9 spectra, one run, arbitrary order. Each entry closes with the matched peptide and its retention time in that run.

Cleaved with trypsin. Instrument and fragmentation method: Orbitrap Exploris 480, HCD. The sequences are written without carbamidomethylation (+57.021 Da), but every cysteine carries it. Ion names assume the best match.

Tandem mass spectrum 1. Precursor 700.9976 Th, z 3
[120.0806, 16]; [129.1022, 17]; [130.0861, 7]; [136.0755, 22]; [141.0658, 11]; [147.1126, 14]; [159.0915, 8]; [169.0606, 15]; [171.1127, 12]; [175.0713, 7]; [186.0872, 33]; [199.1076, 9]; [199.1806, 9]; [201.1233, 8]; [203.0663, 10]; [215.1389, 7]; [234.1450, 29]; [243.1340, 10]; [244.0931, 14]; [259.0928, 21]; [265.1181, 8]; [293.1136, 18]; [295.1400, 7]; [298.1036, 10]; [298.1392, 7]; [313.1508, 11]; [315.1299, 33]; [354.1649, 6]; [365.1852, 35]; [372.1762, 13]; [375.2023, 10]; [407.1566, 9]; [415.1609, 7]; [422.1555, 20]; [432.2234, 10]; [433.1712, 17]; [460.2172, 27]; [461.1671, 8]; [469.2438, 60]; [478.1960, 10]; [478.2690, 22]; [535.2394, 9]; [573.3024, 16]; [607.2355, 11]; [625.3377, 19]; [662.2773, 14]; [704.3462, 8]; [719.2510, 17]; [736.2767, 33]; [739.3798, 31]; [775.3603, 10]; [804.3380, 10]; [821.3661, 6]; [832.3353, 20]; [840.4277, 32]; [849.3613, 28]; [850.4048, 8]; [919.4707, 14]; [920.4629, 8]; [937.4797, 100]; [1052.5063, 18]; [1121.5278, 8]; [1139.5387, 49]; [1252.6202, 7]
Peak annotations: y8 (937.4797), y8++ (469.2438), y10 (1139.5387), y3 (365.1852), b2 (186.0872), b6 (736.2767), b3 (315.1299), y7 (840.4277), y6 (739.3798), y2 (234.1450), b7 (849.3613), PTNF internal (460.2172), y4 (478.2690), imm Y (136.0755), EE internal (259.0928), EYE internal (422.1555), b7-NH3 (832.3353), y5 (625.3377), y9 (1052.5063), EY internal (293.1136), y1-H2O (129.1022), b6-NH3 (719.2510), imm F (120.0806), PTNFI internal (573.3024), b2-NH3 (169.0606), y8-H2O (919.4707), NE internal (244.0931), y1 (147.1126), EEL internal (372.1762), PT-CO internal (171.1127), PTN internal (313.1508), b5 (607.2355), b4 (478.1960), b3-NH3 (298.1036), NFI internal (375.2023), SD internal (203.0663), EL internal (243.1340), YEEL internal (535.2394), PT internal (199.1076), NEY internal (407.1566), y10-H2O (1121.5278), b4-NH3 (461.1671), EY-CO internal (265.1181), IS internal (201.1233), PTNFIM internal (704.3462), EL-CO internal (215.1389), y11 (1252.6202), SD-CO internal (175.0713), PTN-H2O internal (295.1400), y1-NH3 (130.0861), EEL-H2O internal (354.1649), a7 (821.3661)
Likeliest peptide: ANEYEELISDPTNFIMSK (firm)
tR = 71.8 min

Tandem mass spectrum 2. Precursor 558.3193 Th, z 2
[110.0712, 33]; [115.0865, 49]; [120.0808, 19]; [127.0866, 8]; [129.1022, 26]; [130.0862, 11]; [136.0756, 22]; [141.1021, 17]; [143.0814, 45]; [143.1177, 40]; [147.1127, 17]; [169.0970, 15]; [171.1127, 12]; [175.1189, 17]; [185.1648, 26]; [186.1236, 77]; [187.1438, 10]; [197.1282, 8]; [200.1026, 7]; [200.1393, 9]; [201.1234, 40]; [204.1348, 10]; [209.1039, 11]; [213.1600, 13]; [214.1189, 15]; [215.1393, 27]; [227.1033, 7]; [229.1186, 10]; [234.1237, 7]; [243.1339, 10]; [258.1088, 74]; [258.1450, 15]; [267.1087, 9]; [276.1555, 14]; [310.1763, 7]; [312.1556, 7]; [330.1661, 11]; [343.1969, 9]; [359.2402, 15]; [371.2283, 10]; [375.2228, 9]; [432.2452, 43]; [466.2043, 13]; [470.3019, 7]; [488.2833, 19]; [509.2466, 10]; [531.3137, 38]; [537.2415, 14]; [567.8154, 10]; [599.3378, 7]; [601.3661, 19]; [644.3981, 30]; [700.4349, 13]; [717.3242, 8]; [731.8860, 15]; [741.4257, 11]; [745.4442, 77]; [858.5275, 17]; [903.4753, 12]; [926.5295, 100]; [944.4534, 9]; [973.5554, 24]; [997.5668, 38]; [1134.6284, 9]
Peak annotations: y7 (745.4442), b3 (258.1088), a2 (115.0865), b2 (143.0814), y4 (432.2452), y5 (531.3137), y6 (644.3981), y1-H2O (129.1022), y9 (973.5554), y1 (147.1127), y8 (858.5275), y2-H2O (258.1450), y2 (276.1555), DIT internal (330.1661), y1-NH3 (130.0862), TLVG internal (371.2283), y3 (375.2228), DIT-H2O internal (312.1556)
Likeliest peptide: AADITLVGVEK (firm)
tR = 55.7 min

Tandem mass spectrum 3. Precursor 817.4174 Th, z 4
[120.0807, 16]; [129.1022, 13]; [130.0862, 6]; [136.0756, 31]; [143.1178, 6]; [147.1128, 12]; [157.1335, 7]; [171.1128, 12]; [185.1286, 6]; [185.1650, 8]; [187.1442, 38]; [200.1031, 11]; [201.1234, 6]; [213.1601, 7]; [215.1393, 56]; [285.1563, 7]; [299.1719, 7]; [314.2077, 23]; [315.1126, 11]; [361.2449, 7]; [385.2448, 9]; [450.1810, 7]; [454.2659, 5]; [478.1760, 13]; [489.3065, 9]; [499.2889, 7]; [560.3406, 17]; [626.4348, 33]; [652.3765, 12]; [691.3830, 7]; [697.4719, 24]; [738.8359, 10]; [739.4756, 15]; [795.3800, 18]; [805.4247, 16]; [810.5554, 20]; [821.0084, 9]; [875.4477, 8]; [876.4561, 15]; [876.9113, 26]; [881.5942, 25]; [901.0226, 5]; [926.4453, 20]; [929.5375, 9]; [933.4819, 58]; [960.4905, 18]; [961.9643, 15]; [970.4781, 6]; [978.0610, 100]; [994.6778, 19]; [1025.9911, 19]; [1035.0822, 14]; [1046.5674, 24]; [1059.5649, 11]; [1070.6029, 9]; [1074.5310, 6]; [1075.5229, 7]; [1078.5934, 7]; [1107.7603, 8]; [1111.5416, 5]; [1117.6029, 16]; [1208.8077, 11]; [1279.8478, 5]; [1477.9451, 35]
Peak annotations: y9 (933.4819), imm Y (136.0756), b15++ (876.9113), y10 (1046.5674), b16++ (926.4453), b18++ (1025.9911), b14++ (795.3800), y5 (560.3406), y11 (1117.6029), y7 (805.4247), y8 (876.4561), b17++ (961.9643), b2++ (129.1022), y1 (147.1128), b13++ (738.8359), y4 (489.3065), b8 (875.4477), y6 (691.3830), b19++ (1075.5229), y3 (361.2449), VAQ internal (299.1719), y1-NH3 (130.0862)
Likeliest peptide: KKDLGMMAMSYGYIYVAQVALGANMAQTIK (firm)
tR = 74.9 min

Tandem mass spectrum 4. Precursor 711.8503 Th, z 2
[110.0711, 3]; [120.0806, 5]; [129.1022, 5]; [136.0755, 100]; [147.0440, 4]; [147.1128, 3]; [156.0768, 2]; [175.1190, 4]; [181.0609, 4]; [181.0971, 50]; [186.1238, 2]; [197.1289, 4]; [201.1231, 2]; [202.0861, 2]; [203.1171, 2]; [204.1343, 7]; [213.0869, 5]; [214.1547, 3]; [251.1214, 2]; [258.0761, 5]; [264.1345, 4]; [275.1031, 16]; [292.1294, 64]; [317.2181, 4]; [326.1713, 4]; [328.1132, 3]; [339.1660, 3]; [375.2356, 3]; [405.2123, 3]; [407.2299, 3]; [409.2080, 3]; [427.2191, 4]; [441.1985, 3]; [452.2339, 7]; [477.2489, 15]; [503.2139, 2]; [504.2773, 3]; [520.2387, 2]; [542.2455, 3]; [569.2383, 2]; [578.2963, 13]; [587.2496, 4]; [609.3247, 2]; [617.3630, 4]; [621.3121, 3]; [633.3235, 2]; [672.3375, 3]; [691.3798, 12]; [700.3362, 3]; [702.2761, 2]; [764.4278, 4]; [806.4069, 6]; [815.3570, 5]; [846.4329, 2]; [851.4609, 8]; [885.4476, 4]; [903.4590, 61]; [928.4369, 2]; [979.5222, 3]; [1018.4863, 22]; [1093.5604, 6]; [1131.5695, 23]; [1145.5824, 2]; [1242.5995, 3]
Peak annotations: imm Y (136.0755), b2 (292.1294), y8 (903.4590), y10 (1131.5695), y9 (1018.4863), b2-NH3 (275.1031), y4 (477.2489), y5 (578.2963), y6 (691.3798), y8++ (452.2339), y2 (204.1343), y7 (806.4069), y1-H2O (129.1022), DP internal (213.0869), y8-H2O (885.4476), PDLT internal (427.2191), y3 (317.2181), IDP internal (326.1713), a2 (264.1345), PDLTC internal (587.2496), y1 (147.1128), IDPD internal (441.1985), PDLTCL internal (700.3362), DPD internal (328.1132), y11-NH3 (1242.5995), b3 (405.2123), y11-H2O++ (621.3121), y2-H2O (186.1238), b8-H2O (928.4369), b4-NH3 (503.2139), b4 (520.2387)
Likeliest peptide: YQIDPDLTCLGK (firm)
tR = 59.9 min

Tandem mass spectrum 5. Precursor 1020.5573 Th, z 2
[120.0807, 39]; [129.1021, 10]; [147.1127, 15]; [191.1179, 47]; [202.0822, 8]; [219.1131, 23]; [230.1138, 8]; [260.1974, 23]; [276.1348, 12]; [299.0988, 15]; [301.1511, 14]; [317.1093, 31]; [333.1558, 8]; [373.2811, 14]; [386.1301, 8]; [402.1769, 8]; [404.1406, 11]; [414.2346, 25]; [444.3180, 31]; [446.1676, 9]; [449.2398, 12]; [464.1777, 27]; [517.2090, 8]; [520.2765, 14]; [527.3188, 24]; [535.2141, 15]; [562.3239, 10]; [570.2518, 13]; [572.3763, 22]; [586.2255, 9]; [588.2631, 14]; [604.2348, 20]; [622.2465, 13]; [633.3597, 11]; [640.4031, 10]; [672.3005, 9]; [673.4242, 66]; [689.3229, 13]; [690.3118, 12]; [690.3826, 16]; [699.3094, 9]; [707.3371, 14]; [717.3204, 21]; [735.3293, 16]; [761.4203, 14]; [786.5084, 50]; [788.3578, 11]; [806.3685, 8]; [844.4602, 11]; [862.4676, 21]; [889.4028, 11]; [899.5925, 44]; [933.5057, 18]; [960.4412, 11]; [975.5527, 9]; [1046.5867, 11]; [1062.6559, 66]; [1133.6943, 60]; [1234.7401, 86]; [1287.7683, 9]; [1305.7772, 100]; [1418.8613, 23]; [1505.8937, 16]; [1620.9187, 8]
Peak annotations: y12 (1305.7772), y11 (1234.7401), y9 (1062.6559), y6 (673.4242), y10 (1133.6943), y7 (786.5084), a2 (191.1179), y8 (899.5925), imm F (120.0807), GGSD internal (317.1093), y4 (444.3180), ITQA internal (414.2346), b2 (219.1131), y13 (1418.8613), y2 (260.1974), y5 (572.3763), b8-H2O (717.3204), b7-H2O (604.2348), b8 (735.3293), y14 (1505.8937), b6 (535.2141), y1 (147.1127), TQA internal (301.1511), y3 (373.2811), a8 (707.3371), b7 (622.2465), TAYI internal (449.2398), b3 (276.1348), b9-H2O (788.3578), b10-H2O (889.4028), b11-H2O (960.4412), y1-H2O (129.1021), y12-H2O (1287.7683), b6-H2O (517.2090), b9 (806.3685), y15 (1620.9187), b5-H2O (402.1769), TQ internal (230.1138), GGS internal (202.0822), b4 (333.1558)
Likeliest peptide: AFGGSDSLATAYIITQAILK (firm)
tR = 78.0 min

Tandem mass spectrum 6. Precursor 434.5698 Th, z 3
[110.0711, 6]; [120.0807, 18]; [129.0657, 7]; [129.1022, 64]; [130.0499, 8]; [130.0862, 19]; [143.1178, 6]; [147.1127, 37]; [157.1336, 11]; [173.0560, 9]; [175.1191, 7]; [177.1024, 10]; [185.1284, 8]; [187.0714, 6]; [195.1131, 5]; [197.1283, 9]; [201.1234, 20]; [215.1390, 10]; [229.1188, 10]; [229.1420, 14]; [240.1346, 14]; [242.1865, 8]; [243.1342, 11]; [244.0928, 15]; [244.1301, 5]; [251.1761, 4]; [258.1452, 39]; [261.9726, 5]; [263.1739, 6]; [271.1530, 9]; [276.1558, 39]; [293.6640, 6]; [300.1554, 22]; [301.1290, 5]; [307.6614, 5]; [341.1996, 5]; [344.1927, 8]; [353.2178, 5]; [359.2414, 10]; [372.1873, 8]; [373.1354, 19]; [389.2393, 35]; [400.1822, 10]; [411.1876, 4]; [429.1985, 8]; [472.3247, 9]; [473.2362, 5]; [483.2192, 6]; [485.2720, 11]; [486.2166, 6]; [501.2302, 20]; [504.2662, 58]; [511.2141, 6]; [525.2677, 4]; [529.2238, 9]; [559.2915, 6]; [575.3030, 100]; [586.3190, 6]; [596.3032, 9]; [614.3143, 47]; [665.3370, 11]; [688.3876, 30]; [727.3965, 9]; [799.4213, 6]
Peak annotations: y5 (575.3030), y1-H2O (129.1022), y4 (504.2662), b6 (614.3143), y2 (276.1558), y2-H2O (258.1452), y1 (147.1127), y3 (389.2393), y6 (688.3876), LAD internal (300.1554), DI-CO internal (201.1234), y1-NH3 (130.0862), DGAE internal (373.1354), DGA internal (244.0928), b5 (485.2720), EL internal (243.1342), LA-CO internal (157.1336), DI internal (229.1188), EL-CO internal (215.1390), DG internal (173.0560), b7 (727.3965), b6-H2O (596.3032), ELAD internal (429.1985), KDGA internal (372.1873), b2 (242.1865), LA internal (185.1284), GA internal (129.0657), AD internal (187.0714), a6 (586.3190), y7-H2O (799.4213), b6++ (307.6614), KD internal (244.1301)
Likeliest peptide: LKDGAELADIEK (firm)
tR = 48.0 min

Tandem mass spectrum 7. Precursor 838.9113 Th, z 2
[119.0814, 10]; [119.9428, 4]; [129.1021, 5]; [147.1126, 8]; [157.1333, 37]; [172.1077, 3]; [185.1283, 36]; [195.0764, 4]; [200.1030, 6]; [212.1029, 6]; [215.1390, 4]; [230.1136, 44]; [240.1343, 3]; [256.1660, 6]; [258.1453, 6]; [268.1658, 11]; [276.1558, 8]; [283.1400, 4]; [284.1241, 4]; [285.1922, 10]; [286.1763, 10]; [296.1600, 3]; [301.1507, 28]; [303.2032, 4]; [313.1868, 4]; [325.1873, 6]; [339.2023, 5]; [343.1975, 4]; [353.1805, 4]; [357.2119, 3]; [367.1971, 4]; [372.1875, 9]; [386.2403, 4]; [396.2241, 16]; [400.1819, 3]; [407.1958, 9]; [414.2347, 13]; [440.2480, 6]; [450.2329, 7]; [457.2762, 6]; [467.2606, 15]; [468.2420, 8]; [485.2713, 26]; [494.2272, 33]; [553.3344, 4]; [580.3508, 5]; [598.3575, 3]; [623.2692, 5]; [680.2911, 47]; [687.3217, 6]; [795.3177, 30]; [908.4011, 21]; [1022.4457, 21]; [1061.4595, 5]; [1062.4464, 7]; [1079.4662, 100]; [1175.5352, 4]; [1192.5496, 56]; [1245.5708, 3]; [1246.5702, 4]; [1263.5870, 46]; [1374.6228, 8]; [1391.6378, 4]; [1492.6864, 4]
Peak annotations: y10 (1079.4662), y11 (1192.5496), y6 (680.2911), y12 (1263.5870), TQ internal (230.1136), a2 (157.1333), b2 (185.1283), y4 (494.2272), y7 (795.3177), TQA internal (301.1507), b5 (485.2713), y9 (1022.4457), y8 (908.4011), b4-H2O (396.2241), b5-H2O (467.2606), b4 (414.2347), b3-H2O (268.1658), b3 (286.1763), y3 (407.1958), y13-NH3 (1374.6228), y2 (276.1558), y1 (147.1126), b5-NH3 (468.2420), y10-NH3 (1062.4464), y13-H2O++ (687.3217), TQ-H2O internal (212.1029), QA internal (200.1030), y2-H2O (258.1453), LTQ-H2O internal (325.1873), a5 (457.2762), y1-H2O (129.1021), b6-H2O (580.3508), y5 (623.2692), y10-H2O (1061.4595), LT internal (215.1390), QAL internal (313.1868), TQA-H2O internal (283.1400), LTQ internal (343.1975), y13 (1391.6378), y14 (1492.6864), a4 (386.2403), y12-NH3 (1246.5702), b6 (598.3575), QA-CO internal (172.1077), y12-H2O (1245.5708), GNLD internal (400.1819)
Likeliest peptide: ALTQALGNLDGESMEK (firm)
tR = 58.1 min

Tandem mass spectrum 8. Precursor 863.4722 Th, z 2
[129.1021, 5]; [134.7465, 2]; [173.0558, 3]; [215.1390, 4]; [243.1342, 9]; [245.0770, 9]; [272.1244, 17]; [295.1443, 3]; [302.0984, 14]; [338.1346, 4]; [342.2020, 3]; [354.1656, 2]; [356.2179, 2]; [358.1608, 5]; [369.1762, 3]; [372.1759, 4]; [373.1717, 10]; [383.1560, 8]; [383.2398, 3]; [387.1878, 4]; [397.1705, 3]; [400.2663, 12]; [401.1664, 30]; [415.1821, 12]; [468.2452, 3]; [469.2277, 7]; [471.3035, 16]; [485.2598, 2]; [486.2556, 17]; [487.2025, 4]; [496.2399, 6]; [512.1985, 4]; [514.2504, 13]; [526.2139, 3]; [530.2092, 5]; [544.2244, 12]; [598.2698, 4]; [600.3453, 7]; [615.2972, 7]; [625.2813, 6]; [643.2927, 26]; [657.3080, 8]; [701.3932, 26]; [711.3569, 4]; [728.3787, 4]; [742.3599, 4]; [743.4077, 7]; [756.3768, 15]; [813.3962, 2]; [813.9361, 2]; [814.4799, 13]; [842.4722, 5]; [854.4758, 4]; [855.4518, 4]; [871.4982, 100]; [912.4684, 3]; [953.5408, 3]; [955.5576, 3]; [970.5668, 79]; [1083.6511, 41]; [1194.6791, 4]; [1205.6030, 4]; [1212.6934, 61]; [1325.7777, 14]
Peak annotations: y8 (871.4982), y9 (970.5668), y11 (1212.6934), y10 (1083.6511), b4 (401.1664), y6 (701.3932), b6 (643.2927), a5 (486.2556), b3 (272.1244), y4 (471.3035), b7 (756.3768), GDE internal (302.0984), y12 (1325.7777), b5 (514.2504), y7 (814.4799), y3 (400.2663), GDEI internal (415.1821), a4 (373.1717), EI internal (243.1342), DE internal (245.0770), b4-H2O (383.1560), y5 (600.3453), a6 (615.2972), b6-H2O (625.2813), b5-H2O (496.2399), DEI internal (358.1608), a2 (129.1021), a7 (728.3787), EIE internal (372.1759), b8 (855.4518), y11-H2O (1194.6791), LT internal (215.1390), DEIE internal (487.2025), EIV internal (342.2020), y3-NH3 (383.2398), GD internal (173.0558), b9 (912.4684), y9-NH3 (953.5408), EIE-H2O internal (354.1656), y15++ (813.9361), EIEI internal (485.2598), IEI internal (356.2179)
Likeliest peptide: VGDEIEIVGLTEAPRK (firm)
tR = 59.2 min

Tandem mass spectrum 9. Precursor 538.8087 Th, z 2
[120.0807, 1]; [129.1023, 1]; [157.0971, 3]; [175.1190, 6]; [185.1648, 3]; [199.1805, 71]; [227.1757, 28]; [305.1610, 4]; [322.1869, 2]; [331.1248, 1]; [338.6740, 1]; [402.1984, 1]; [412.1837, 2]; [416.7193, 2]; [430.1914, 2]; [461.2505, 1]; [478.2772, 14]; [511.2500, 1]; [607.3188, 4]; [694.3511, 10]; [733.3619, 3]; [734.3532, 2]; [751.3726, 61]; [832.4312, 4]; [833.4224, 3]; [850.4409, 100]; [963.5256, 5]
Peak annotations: y8 (850.4409), a2 (199.1805), y7 (751.3726), b2 (227.1757), y4 (478.2772), y6 (694.3511), y1 (175.1190), y9 (963.5256), y5 (607.3188), y2-NH3 (305.1610), y8-H2O (832.4312), y8-NH3 (833.4224), VG internal (157.0971), y7-H2O (733.3619), y2 (322.1869), y7-NH3 (734.3532), y8-H2O++ (416.7193), VG-CO internal (129.1023), GSEG internal (331.1248), y6-H2O++ (338.6740), y4-NH3 (461.2505), imm F (120.0807)
Likeliest peptide: LIVGSEGVFR (firm)
tR = 57.8 min